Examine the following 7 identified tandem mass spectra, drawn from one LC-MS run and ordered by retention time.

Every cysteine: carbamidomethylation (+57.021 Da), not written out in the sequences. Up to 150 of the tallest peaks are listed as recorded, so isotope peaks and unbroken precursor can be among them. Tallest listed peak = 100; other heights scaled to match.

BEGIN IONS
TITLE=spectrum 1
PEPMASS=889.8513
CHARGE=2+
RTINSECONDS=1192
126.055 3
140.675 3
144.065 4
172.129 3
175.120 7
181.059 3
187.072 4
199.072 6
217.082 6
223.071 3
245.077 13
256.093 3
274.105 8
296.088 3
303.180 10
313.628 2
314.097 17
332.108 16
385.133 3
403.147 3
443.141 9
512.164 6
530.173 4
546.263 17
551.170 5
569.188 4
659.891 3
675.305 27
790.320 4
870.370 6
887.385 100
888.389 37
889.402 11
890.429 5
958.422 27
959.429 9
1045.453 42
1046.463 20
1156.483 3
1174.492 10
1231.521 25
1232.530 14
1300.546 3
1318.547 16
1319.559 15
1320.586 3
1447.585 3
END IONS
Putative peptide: ESDESGESAPDEGGEGAR - 0.99
Mods: none
Formula: C67H103N21O36
Backbone bonds with an ion: 12 of 17
Ion assignments: 175.120: y1 | 303.180: y3 | 546.263: y6 | 675.305: y7 | 887.385: y9 | 958.422: y10 | 1045.453: y11 | 1174.492: y12 | 1231.521: y13 | 1318.547: y14 | 1447.585: y15 | 217.082: b2 | 332.108: b3 | 870.370: y9-NH3 | 1156.483: y12-H2O | 1300.546: y14-H2O | 199.072: b2-H2O | 314.097: b3-H2O | 443.141: b4-H2O | 530.173: b5-H2O | 187.072: internal-GE | 245.077: internal-DE | 256.093: internal-ESG-H2O | 274.105: internal-ESG | 403.147: internal-ESGE | 888.389: y9 isotope | 959.429: y10 isotope | 1046.463: y11 isotope | 1232.530: y13 isotope | 1319.559: y14 isotope

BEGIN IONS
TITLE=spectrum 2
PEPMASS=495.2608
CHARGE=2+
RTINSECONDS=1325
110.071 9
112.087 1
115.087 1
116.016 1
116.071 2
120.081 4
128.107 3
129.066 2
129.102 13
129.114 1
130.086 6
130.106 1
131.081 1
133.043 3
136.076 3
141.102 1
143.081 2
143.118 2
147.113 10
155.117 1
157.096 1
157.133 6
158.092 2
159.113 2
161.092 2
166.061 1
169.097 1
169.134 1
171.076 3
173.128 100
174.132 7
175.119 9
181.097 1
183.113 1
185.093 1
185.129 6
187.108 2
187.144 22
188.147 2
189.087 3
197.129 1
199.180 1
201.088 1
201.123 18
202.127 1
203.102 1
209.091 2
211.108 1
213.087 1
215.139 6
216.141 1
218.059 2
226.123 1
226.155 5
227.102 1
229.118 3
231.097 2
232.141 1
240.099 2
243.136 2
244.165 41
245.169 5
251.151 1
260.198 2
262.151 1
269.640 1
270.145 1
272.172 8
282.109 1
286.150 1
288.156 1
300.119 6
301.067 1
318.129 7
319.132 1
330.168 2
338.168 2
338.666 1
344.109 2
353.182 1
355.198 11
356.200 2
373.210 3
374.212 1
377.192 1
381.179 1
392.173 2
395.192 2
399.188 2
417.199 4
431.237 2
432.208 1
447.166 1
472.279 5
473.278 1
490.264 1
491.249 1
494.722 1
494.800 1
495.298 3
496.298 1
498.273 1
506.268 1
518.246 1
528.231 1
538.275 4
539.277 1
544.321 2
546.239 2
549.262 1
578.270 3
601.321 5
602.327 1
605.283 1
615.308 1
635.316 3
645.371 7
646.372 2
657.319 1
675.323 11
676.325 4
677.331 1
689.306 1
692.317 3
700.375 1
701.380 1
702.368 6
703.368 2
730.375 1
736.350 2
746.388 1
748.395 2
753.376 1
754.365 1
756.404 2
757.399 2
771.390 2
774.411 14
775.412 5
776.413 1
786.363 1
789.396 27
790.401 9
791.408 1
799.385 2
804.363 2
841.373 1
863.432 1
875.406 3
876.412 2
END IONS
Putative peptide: SLSTEVEPK - 0.99
Mods: none
Formula: C42H72N10O17
Backbone bonds with an ion: 7 of 8
Ion assignments: 147.113: y1 | 244.165: y2 | 373.210: y3 | 472.279: y4 | 601.321: y5 | 702.368: y6 | 789.396: y7 | 201.123: b2 | 288.156: b3 | 518.246: b5 | 129.102: y1-H2O | 130.086: y1-NH3 | 226.155: y2-H2O | 355.198: y3-H2O | 771.390: y7-H2O | 183.113: b2-H2O | 270.145: b3-H2O | 173.128: a2 | 161.092: internal-ST-CO | 171.076: internal-ST-H2O | 189.087: internal-ST | 203.102: internal-TE-CO | 209.091: internal-EP-H2O | 211.108: internal-EV-H2O | 213.087: internal-TE-H2O | 227.102: internal-EP | 229.118: internal-EV | 231.097: internal-TE | 300.119: internal-STE-H2O | 318.129: internal-STE | 330.168: internal-TEV | 417.199: internal-STEV | 130.106: y1-H2O isotope | 174.132: a2 isotope | 202.127: b2 isotope | 245.169: y2 isotope | 319.132: internal-STE isotope | 356.200: y3-H2O isotope | 374.212: y3 isotope | 473.278: y4 isotope | 602.327: y5 isotope | 703.368: y6 isotope | 790.401: y7 isotope | 791.408: y7 2nd isotope

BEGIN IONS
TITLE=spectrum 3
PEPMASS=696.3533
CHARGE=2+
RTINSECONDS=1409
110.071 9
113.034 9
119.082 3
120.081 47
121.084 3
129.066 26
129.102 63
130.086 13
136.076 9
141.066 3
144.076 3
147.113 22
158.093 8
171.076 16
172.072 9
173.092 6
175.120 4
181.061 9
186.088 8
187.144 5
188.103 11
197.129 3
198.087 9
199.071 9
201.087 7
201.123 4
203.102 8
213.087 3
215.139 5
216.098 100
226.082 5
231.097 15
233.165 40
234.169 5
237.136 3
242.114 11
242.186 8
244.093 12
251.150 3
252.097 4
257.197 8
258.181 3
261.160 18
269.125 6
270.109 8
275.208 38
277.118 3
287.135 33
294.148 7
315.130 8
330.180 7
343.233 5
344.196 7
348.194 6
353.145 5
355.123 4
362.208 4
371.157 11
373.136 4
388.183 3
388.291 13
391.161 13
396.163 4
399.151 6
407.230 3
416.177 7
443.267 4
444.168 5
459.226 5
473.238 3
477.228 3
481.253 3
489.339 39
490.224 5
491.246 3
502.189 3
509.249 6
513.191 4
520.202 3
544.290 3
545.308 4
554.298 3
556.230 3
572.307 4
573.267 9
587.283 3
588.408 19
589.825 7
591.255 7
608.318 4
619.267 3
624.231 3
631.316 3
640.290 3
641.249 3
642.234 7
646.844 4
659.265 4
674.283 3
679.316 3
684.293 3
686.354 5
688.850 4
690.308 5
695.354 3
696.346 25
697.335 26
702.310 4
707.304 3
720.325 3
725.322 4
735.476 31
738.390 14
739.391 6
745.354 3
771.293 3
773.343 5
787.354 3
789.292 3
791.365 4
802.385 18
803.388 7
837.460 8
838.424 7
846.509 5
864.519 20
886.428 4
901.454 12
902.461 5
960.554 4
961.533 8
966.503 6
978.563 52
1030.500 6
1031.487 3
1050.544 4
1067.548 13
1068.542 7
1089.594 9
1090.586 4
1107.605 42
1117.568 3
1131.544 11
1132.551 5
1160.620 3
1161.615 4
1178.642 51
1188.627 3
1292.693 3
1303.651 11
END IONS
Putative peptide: FLTEVGNSHIM[Oxidation]K - 0.99
Mods: oxidation on M11
Formula: C61H98N16O19S
Backbone bonds with an ion: 9 of 11
Ion assignments: 147.113: y1 | 294.148: y2 | 407.230: y3 | 544.290: y4 | 631.316: y5 | 802.385: y7 | 901.454: y8 | 1030.500: y9 | 1131.544: y10 | 261.160: b2 | 362.208: b3 | 491.246: b4 | 129.102: y1-H2O | 130.086: y1-NH3 | 277.118: y2-NH3 | 343.233: y3-CH4SO | 738.390: y7-CH4SO | 837.460: y8-CH4SO | 966.503: y9-CH4SO | 1067.548: y10-CH4SO | 344.196: b3-H2O | 473.238: b4-H2O | 572.307: b5-H2O | 233.165: a2 | 110.071: immonium H | 120.081: immonium F | 121.084: immonium F isotope | 234.169: a2 isotope | 739.391: y7-CH4SO isotope | 803.388: y7 isotope | 902.461: y8 isotope | 1068.542: y10-CH4SO isotope | 1132.551: y10 isotope

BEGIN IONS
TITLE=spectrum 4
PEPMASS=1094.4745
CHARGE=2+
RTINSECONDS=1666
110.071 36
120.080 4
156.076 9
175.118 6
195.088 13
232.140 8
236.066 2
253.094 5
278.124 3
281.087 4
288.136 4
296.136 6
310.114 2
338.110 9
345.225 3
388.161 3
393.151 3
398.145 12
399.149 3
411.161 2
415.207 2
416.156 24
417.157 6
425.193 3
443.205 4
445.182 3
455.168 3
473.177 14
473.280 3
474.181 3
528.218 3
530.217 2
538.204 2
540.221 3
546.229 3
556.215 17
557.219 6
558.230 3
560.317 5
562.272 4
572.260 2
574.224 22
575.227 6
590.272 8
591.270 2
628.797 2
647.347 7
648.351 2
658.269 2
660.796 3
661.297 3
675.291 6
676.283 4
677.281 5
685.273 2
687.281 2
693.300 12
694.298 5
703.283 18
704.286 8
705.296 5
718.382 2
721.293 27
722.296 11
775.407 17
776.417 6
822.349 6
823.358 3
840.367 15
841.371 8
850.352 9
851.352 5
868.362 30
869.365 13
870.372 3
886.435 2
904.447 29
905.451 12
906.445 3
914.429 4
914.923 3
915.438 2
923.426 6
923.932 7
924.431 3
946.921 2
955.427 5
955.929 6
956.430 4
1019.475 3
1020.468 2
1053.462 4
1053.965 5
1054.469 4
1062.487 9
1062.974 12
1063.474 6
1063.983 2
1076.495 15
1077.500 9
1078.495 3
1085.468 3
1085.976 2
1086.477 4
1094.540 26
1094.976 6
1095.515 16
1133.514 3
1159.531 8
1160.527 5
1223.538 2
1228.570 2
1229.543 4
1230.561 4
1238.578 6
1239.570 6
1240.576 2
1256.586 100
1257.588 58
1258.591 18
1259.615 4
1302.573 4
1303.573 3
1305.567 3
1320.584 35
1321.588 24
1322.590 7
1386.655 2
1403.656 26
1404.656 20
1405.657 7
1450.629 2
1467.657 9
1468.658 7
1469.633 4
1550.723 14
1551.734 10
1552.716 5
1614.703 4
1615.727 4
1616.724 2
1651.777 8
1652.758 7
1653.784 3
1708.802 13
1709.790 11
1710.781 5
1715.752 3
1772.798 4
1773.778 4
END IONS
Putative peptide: YDHGTFFPM[Oxidation]GDEGASSQIGR - 0.99
Mods: oxidation on M9
Formula: C94H134N26O33S
Backbone bonds with an ion: 18 of 19
Ion assignments: 175.118: y1 | 232.140: y2 | 345.225: y3 | 473.280: y4 | 560.317: y5 | 647.347: y6 | 718.382: y7 | 775.407: y8 | 904.447: y9 | 1019.475: y10 | 1076.495: y11 | 1223.538: y12 | 1320.584: y13 | 660.796: y13 2+ | 1467.657: y14 | 1772.798: y17 | 955.427: y18 2+ | 416.156: b3 | 473.177: b4 | 574.224: b5 | 721.293: b6 | 868.362: b7 | 886.435: y9-H2O | 1159.531: y12-CH4SO | 1256.586: y13-CH4SO | 1302.573: y13-H2O | 628.797: y13-CH4SO 2+ | 1403.656: y14-CH4SO | 1450.629: y14-NH3 | 1550.723: y15-CH4SO | 1651.777: y16-CH4SO | 1708.802: y17-CH4SO | 923.426: y18-CH4SO 2+ | 946.921: y18-NH3 2+ | 398.145: b3-H2O | 455.168: b4-H2O | 556.215: b5-H2O | 703.283: b6-H2O | 850.352: b7-H2O | 388.161: a3 | 445.182: a4 | 546.229: a5 | 693.300: a6 | 840.367: a7 | 1085.468: parent-H2O 2+ | 195.088: internal-HG | 253.094: internal-DH | 278.124: internal-HGT-H2O | 296.136: internal-HGT | 310.114: internal-DHG | 411.161: internal-DHGT | 443.205: internal-HGTF | 110.071: immonium H | 120.080: immonium F | 399.149: b3-H2O isotope | 417.157: b3 isotope | 474.181: b4 isotope | 557.219: b5-H2O isotope | 575.227: b5 isotope | 648.351: y6 isotope | 661.297: y13 2+ isotope | 694.298: a6 isotope | 704.286: b6-H2O isotope | 705.296: b6-H2O 2nd isotope | 722.296: b6 isotope | 776.417: y8 isotope | 841.371: a7 isotope | 851.352: b7-H2O isotope | 869.365: b7 isotope | 870.372: b7 2nd isotope | 905.451: y9 isotope | 923.932: y18-CH4SO 2+ isotope | 924.431: y18-CH4SO 2+ 2nd isotope | 955.929: y18 2+ isotope | 956.430: y18 2+ 2nd isotope | 1077.500: y11 isotope | 1078.495: y11 2nd isotope | 1085.976: parent-H2O 2+ isotope | 1086.477: parent-H2O 2+ 2nd isotope | 1160.527: y12-CH4SO isotope | 1257.588: y13-CH4SO isotope | 1258.591: y13-CH4SO 2nd isotope | 1303.573: y13-H2O isotope | 1321.588: y13 isotope | 1322.590: y13 2nd isotope | 1404.656: y14-CH4SO isotope | 1405.657: y14-CH4SO 2nd isotope | 1468.658: y14 isotope | 1551.734: y15-CH4SO isotope

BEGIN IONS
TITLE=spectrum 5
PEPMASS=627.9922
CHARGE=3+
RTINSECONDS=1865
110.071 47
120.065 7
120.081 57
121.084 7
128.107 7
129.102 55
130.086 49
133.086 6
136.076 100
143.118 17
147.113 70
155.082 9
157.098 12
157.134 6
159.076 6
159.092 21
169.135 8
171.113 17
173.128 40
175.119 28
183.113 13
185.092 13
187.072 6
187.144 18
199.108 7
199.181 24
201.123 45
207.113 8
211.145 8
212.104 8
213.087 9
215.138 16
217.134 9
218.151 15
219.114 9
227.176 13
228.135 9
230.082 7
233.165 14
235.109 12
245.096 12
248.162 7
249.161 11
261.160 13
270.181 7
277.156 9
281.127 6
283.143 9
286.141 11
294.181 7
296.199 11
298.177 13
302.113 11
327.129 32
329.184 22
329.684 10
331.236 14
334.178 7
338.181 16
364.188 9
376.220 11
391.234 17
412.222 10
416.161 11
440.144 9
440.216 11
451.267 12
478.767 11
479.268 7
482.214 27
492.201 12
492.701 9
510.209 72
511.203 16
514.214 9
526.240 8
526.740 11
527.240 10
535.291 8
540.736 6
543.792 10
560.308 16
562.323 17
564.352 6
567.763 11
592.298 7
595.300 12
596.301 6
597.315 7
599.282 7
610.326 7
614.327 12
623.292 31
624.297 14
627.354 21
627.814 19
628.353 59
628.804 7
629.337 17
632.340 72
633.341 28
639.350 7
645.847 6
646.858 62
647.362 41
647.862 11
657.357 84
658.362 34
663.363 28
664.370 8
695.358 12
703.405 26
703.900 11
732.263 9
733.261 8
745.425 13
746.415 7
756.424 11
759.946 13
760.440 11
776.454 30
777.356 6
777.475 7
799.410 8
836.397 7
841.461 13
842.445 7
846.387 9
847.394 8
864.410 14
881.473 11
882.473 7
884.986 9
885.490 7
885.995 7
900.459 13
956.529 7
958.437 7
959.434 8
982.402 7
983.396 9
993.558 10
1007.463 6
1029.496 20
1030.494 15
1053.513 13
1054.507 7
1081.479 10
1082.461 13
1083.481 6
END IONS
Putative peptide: VTLYDPM[Oxidation]NGVLTSVQTK - 0.90
Mods: oxidation on M7
Formula: C82H136N20O28S
Backbone bonds with an ion: 11 of 16
Ion assignments: 147.113: y1 | 248.162: y2 | 376.220: y3 | 562.323: y5 | 663.363: y6 | 776.454: y7 | 597.315: y11 2+ | 645.847: y12 2+ | 201.123: b2 | 592.298: b5 | 836.397: b7 | 1007.463: b9 | 129.102: y1-H2O | 130.086: y1-NH3 | 183.113: b2-H2O | 296.199: b3-H2O | 173.128: a2 | 270.181: internal-GVL | 329.184: internal-VQT | 416.161: internal-PM[Oxidation]NG | 136.076: immonium Y | 664.370: y6 isotope

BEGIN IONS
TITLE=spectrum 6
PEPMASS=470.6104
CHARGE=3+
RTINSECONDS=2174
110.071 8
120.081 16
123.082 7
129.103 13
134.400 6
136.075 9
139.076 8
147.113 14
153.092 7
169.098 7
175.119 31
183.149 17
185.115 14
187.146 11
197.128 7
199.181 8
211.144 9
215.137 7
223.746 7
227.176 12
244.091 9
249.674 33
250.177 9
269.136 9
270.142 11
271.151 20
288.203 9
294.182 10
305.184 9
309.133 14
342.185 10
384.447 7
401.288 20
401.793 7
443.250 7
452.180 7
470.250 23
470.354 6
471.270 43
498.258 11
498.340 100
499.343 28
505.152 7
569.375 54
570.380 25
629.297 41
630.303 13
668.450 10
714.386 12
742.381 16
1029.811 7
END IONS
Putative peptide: MPITADLVAPILR - 0.99
Mods: none
Formula: C64H112N16O17S
Backbone bonds with an ion: 8 of 12
Ion assignments: 175.119: y1 | 288.203: y2 | 401.288: y3 | 498.340: y4 | 249.674: y4 2+ | 569.375: y5 | 668.450: y6 | 342.185: b3 | 629.297: b6 | 742.381: b7 | 714.386: a7 | 169.098: internal-AP | 183.149: internal-PI-CO | 187.146: internal-IT-CO | 197.128: internal-IT-H2O | 199.181: internal-IL-CO | 211.144: internal-PI | 215.137: internal-IT | 227.176: internal-IL | 498.258: internal-PITAD | 250.177: y4 2+ isotope | 499.343: y4 isotope | 570.380: y5 isotope | 630.303: b6 isotope

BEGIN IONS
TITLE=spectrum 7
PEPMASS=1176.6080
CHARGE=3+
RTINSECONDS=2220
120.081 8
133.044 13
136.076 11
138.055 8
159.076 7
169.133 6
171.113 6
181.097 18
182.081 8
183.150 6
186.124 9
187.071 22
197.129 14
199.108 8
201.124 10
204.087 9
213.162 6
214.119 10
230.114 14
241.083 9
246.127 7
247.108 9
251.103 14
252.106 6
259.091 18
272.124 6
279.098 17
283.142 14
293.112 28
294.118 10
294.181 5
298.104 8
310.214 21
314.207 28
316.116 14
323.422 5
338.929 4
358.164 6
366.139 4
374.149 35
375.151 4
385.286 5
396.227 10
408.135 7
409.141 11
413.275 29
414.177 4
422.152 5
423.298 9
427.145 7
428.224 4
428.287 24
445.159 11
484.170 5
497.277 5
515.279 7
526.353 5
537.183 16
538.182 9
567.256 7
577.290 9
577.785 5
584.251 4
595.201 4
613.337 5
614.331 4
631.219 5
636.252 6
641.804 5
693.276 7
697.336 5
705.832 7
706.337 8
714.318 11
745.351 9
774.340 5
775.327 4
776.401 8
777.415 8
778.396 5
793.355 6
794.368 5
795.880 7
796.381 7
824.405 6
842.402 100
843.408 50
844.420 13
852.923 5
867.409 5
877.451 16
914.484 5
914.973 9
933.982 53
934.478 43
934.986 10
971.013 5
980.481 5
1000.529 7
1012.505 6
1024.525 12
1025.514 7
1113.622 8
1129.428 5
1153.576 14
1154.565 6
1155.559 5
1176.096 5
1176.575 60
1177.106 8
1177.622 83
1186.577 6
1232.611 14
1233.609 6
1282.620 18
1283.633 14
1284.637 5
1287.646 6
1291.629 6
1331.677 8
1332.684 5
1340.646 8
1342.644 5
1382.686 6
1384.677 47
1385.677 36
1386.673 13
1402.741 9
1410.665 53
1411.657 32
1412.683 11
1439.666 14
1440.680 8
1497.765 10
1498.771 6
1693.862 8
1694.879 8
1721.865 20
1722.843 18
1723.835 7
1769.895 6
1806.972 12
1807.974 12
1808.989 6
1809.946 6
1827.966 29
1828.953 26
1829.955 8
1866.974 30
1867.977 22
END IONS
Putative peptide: RGSLQAYTFEEQPTLPVLLPTSSGLPPGWEEK - 0.90
Mods: none
Formula: C161H247N39O50
Backbone bonds with an ion: 15 of 31
Ion assignments: 745.351: y6 | 842.402: y7 | 1012.505: y9 | 1186.577: y11 | 1287.646: y12 | 1384.677: y13 | 1497.765: y14 | 1806.972: y17 | 613.337: b6 | 776.401: b7 | 877.451: b8 | 1024.525: b9 | 1153.576: b10 | 577.290: b10 2+ | 1282.620: b11 | 641.804: b11 2+ | 1410.665: b12 | 705.832: b12 2+ | 1721.865: b15 | 824.405: y7-H2O | 697.336: b12-NH3 2+ | 795.880: b14-H2O 2+ | 852.923: b15-NH3 2+ | 1693.862: a15 | 310.214: internal-LPV | 423.298: internal-LPVL | 567.256: internal-PPGWE | 120.081: immonium F | 136.076: immonium Y | 706.337: b12 2+ isotope | 796.381: b14-H2O 2+ isotope | 843.408: y7 isotope | 1283.633: b11 isotope | 1284.637: b11 2nd isotope | 1385.677: y13 isotope | 1386.673: y13 2nd isotope | 1411.657: b12 isotope | 1498.771: y14 isotope | 1694.879: a15 isotope | 1807.974: y17 isotope | 1808.989: y17 2nd isotope
Further peaks fit a co-eluting peptide: NVCLPPEMEVALTEDQVPALK, charge 2, m/z 1177.09; its peaks: 214.119: b2 | 374.149: b3 | 428.287: y4 | 1000.529: y9 | 1113.622: y10 | 1769.895: y16

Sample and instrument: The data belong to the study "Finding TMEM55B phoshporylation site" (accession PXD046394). The sample derives from Homo sapiens. Recorded for this sample: strain: U2OS; material: cells; genotype: TMEM55B wild type-GFP expression (adenovirus); extract: GFP pull-down, gel band, chymotrypsin digest. Measured on Orbitrap Fusion Lumos (HCD).